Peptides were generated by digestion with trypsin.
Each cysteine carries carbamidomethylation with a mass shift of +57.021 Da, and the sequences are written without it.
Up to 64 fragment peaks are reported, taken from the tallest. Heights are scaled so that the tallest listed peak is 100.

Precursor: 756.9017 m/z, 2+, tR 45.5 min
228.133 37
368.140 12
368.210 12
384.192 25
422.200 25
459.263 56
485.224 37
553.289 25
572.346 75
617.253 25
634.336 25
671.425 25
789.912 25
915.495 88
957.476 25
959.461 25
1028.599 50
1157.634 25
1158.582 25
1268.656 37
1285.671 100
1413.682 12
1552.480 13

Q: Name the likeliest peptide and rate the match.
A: VQQEIDEVIGQVR
Confidence: secure, 99%

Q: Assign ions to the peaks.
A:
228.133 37 b2
368.140 12 ?
368.210 12 ?
384.192 25 ?
422.200 25 ?
459.263 56 y4
485.224 37 b4
553.289 25 ?
572.346 75 y5
617.253 25 ?
634.336 25 y11-H2O 2+
671.425 25 y6
789.912 25 ?
915.495 88 y8
957.476 25 ?
959.461 25 ?
1028.599 50 y9
1157.634 25 y10
1158.582 25 ?
1268.656 37 y11-NH3
1285.671 100 y11
1413.682 12 y12
1552.480 13 ?

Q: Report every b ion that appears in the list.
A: b2 and b4.

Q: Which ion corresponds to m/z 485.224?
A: Peak m/z 485.224 -> b4: the first 4 residues (VQQE), charge 1+.

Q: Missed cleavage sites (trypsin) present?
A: Missed sites: 0.